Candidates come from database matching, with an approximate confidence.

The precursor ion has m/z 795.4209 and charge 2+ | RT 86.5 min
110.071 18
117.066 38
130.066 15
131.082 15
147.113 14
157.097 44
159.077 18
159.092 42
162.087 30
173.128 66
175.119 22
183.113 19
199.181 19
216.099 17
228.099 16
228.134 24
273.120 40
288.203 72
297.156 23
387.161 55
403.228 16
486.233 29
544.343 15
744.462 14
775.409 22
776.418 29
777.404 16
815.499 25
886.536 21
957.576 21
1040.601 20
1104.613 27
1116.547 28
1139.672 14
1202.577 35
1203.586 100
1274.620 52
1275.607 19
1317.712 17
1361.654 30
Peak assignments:
- y1 +K, 147.11
- y5, 544.34
- y7 +SI, 744.46
- y8 +A, 815.50
- y9 +A, 886.54
- y10 +A, 957.58
- y11 +M[Oxidation], 1104.61
- y13 +NV, 1317.71
- b2 +[Carbamidomethyl]-SQ, 273.12
- b3 +N, 387.16
- b4 +V, 486.23
- a1, 117.07
First choice: [Carbamidomethyl]-SQNVM[Oxidation]AAASIANIVK
Chance of being right: 0.70
Other contenders: something else, 0.30
Neutral mass: 1588.827 Da

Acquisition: Material from Mus musculus was analysed. Recorded for this sample: strain: Flp-In T-REx 293; material: cells; genotype: TBLR1 knockout; treatment: bait: wild-type TBLR1-mCherry. Peptides were produced with trypsin as the protease. Fragmentation technique: HCD.